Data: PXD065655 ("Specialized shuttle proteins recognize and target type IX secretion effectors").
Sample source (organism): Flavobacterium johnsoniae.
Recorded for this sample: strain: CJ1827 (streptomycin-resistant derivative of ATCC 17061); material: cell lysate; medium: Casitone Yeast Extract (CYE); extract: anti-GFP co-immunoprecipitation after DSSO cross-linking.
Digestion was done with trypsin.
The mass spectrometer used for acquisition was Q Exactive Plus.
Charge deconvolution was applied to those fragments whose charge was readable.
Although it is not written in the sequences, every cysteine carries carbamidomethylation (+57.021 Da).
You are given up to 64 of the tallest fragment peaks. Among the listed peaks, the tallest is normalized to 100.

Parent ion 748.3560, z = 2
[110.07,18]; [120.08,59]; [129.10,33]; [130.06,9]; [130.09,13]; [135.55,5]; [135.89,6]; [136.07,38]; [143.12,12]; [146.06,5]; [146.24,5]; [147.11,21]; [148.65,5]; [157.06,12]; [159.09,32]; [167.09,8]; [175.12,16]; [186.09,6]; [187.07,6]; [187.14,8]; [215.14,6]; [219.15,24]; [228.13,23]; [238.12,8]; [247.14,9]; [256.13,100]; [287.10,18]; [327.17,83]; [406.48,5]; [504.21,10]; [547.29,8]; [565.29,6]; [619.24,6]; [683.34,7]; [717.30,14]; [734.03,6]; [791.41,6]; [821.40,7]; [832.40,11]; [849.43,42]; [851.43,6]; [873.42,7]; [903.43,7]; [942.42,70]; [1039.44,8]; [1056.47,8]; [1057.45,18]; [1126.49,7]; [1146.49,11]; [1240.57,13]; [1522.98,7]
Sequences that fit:
1) [Formyl]-QVALNPQYDYEK, 0.90
Formula: C67H98N16O23; Precursor error: -1.1 ppm; Intensity explained: 52%; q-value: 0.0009; Taxon: Flavobacterium johnsoniae; Precursor neutral mass: 1494.697 Da; Order taken from the database: P6-Q7, Y8-E11
Explained peaks:
- y1-H2O, 129.10
- y1-NH3, 130.09
- Imm-Y, 136.07
- y1, 147.11
- b1, 157.06
- a2, 228.13
- b2-H2O, 238.12
- b2, 256.13
- b3, 327.17
- int. PQYD, 504.21
- y5, 717.30
- y7, 942.42
- y8-NH3, 1039.44
- y8, 1056.47
- y10, 1240.57